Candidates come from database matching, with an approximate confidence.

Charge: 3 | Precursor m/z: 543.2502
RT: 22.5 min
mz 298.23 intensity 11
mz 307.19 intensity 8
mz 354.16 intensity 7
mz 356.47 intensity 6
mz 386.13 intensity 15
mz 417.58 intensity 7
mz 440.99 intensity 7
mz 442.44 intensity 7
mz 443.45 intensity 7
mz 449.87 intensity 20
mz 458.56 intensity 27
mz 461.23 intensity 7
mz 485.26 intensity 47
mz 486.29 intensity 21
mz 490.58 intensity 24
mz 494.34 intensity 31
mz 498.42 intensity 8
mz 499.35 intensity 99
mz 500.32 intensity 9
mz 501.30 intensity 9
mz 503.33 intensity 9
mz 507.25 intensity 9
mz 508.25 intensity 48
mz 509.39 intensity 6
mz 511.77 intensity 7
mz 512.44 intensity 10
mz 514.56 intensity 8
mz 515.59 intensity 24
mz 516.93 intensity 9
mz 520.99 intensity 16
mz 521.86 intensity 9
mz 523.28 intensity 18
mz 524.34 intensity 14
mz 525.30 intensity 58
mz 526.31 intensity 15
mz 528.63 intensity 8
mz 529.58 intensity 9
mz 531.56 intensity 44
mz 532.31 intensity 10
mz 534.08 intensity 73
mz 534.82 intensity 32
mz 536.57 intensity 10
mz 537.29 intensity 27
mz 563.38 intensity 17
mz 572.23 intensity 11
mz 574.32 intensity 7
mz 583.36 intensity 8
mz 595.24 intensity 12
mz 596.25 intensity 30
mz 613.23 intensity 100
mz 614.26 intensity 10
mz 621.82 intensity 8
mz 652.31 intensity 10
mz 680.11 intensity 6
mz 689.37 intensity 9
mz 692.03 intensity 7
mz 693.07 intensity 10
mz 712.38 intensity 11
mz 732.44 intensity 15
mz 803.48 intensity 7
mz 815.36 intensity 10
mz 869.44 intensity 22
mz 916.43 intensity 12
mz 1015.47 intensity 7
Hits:
#1 YSIHEGQTVQVDDH (secure, 99%)
PTMs: none; Chemical formula: C69H102N20O26; Calculated monoisotopic mass: 1626.7274 Da; Precursor error: +0.8 ppm; Explained intensity: 45%; Neutral mass: 1626.729 Da; Order taken from the database: Y1-S2, I3-Q7, D12-H14
Identified fragments:
307.19	y5²⁺
386.13	y3
449.87	b8-H2O²⁺
458.56	b8²⁺
485.26	y4
499.35	b9-H2O²⁺ or y9²⁺
508.25	b9²⁺
537.29	parent-H2O³⁺
563.38	b10-H2O²⁺
572.23	b10²⁺
595.24	y5-H2O
596.25	y5-NH3
613.23	y5
614.26	y5 M+1
621.82	b11²⁺
689.37	y12²⁺
712.38	y6
815.36	b7
916.43	b8
1015.47	b9

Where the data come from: Experimental condition: run type: standard; material: synthetic tryptic peptide pool. The fragmentation method was CID, and the measurements were made on Orbitrap Fusion ETD. Fragment masses are of low resolution, good to about 0.5 m/z. Source: synthetic peptides.